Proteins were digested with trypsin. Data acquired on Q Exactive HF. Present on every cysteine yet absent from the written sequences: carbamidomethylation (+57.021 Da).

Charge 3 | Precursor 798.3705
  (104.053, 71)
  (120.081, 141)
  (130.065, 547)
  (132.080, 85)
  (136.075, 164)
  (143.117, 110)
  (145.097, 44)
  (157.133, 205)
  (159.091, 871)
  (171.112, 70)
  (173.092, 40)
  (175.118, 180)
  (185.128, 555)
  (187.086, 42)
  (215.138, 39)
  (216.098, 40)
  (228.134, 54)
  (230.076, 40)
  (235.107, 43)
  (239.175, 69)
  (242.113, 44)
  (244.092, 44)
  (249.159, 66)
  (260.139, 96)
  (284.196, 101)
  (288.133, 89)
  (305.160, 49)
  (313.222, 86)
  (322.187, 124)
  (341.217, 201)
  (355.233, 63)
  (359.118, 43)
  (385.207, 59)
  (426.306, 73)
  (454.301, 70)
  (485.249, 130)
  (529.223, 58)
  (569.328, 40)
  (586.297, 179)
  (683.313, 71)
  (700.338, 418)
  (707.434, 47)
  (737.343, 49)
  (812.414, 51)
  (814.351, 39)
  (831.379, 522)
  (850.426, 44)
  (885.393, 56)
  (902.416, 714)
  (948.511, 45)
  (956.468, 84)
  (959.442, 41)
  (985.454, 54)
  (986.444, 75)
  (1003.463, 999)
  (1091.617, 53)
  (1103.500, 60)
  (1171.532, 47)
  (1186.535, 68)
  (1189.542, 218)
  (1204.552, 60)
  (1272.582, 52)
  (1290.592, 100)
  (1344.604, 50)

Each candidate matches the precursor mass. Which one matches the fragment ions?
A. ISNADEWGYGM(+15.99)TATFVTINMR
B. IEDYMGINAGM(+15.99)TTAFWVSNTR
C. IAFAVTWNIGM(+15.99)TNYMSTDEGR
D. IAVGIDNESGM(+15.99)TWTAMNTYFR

The answer is D. Ion matches (b and y): 1 for A, 1 for B, 2 for C and 19 for D.

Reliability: 0.99
Peak identities:
mz,ion
175.118,y1 +R
322.187,y2 +F
485.249,y3 +Y
586.297,y4 +T
700.338,y5 +N
831.379,y6 +M
902.416,y7 +A
1003.463,y8 +T
1189.542,y9 +W
1290.592,y10 +T
185.128,b2 +IA
284.196,b3 +V
341.217,b4 +G
454.301,b5 +I
569.328,b6 +D
812.414,b8 +NE
956.468,b10 +SG
1103.500,b11 +M(+15.99)
1204.552,b12 +T
305.160,y2-NH3
683.313,y5-NH3
814.351,y6-NH3
885.393,y7-NH3
985.454,y8-H2O
986.444,y8-NH3
1171.532,y9-H2O
1272.582,y10-H2O
1186.535,b12-H2O
157.133,a2
313.222,a4
426.306,a5
143.117,internal AV-CO
145.097,internal TA-CO
171.112,internal AV
173.092,internal TA
216.098,internal NT
228.134,internal AVG
230.076,internal DN
244.092,internal NE
260.139,internal TW-CO
288.133,internal TW
359.118,internal DNE
385.207,internal VGID
104.053,Imm-M
120.081,Imm-F
136.075,Imm-Y
159.091,Imm-W